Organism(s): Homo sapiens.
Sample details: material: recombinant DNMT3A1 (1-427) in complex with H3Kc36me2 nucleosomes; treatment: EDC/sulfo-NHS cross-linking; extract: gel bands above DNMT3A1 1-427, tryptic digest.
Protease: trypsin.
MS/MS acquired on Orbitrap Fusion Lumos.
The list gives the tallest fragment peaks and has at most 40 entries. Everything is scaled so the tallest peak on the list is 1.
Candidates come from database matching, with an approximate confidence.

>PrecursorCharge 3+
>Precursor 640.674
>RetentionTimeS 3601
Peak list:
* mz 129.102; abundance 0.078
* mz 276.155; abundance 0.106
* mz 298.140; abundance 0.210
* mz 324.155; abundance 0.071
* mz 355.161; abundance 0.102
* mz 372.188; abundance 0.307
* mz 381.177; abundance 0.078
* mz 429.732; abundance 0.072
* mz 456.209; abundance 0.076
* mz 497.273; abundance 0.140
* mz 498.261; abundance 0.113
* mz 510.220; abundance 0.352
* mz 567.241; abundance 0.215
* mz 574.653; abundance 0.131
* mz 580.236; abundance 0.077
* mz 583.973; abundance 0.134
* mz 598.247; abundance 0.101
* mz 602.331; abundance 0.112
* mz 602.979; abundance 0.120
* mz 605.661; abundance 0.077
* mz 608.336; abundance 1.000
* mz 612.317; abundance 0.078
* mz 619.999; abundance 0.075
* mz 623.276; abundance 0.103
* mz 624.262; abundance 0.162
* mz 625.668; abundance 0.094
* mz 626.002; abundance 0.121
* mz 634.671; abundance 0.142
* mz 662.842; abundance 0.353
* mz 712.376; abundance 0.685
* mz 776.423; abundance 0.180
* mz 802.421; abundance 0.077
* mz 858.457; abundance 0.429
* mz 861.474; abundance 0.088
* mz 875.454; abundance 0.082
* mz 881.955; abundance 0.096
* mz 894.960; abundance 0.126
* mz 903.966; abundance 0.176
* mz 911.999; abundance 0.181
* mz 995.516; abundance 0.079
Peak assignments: 276.155 [y2], 858.457 [y7], 429.732 [y7 2+], 995.516 [y8], 498.261 [y8 2+], 612.317 [y10 2+], 662.842 [y11 2+], 712.376 [y12 2+], 776.423 [y13 2+], 861.474 [y15 2+], 574.653 [y15 3+], 911.999 [y16 2+], 608.336 [y16 3+], 497.273 [b5], 129.102 [y1-H2O], 634.671 [precursor-H2O 3+]
Call: D[Dehydrated]TGIKVTVEHPDKLEEK
Confidence in the match: 80%
Other contenders: DT[Dehydrated]GIKVTVEHPDKLEEK (10%)